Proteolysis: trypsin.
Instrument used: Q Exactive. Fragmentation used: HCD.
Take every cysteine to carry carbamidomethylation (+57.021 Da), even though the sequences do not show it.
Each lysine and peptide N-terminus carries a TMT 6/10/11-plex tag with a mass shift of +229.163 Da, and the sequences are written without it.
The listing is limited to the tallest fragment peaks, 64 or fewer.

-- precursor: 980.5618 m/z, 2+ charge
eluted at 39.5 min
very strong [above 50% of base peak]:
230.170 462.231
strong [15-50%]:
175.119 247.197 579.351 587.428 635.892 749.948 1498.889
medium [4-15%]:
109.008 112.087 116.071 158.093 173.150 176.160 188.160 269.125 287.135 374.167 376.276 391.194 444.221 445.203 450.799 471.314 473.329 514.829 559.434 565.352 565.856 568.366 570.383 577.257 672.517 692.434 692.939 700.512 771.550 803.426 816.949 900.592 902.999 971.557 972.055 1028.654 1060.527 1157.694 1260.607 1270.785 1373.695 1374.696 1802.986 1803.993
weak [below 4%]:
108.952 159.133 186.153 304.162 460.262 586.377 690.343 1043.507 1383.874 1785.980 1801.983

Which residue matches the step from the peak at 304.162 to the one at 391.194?
Observed difference: 87.032. Matching residue: serine (S). Residue mass: 87.032.

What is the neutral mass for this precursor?
1959.109 Da, calculated as (m/z − 1.00728) × 2.

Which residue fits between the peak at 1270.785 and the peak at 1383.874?
Gap 113.089: leucine or isoleucine (L/I), residue mass 113.084.

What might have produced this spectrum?
#1 KIAEQELLDASER [near certain]

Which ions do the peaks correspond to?
imm. R-NH3 112.087; y1-NH3 158.093; y1 175.119; tag ion 230.170; y2-NH3 287.135; y2 304.162; y3-NH3 374.167; y3 391.194; y4-H2O 444.221; y4-NH3 445.203; y4 462.231; a1 559.434; y5 577.257; b6^2 579.351; b1 587.428; b7^2 635.892; a2 672.517; y6 690.343; b8^2 692.434; b8^2 iso1 692.939; b2 700.512; b9^2 749.948; b3 771.550; y7 803.426; b4 900.592; precursor-H2O^2 971.557; precursor-NH3^2 972.055; b5 1028.654; y9-NH3 1043.507; y9 1060.527; b6 1157.694; y11 1260.607; b7 1270.785; y12 1373.695; y12 iso1 1374.696; b8 1383.874; b9 1498.889

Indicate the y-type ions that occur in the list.
y1, y2, y3, y4, y5, y6, y7, y9, y11 and y12.

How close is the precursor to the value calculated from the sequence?
+2.4 ppm, based on a calculated m/z of 980.5594.

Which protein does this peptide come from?
Myosin-2 (Myh2, G3UW82), residues 1707 to 1719 (shared; other genes: 2).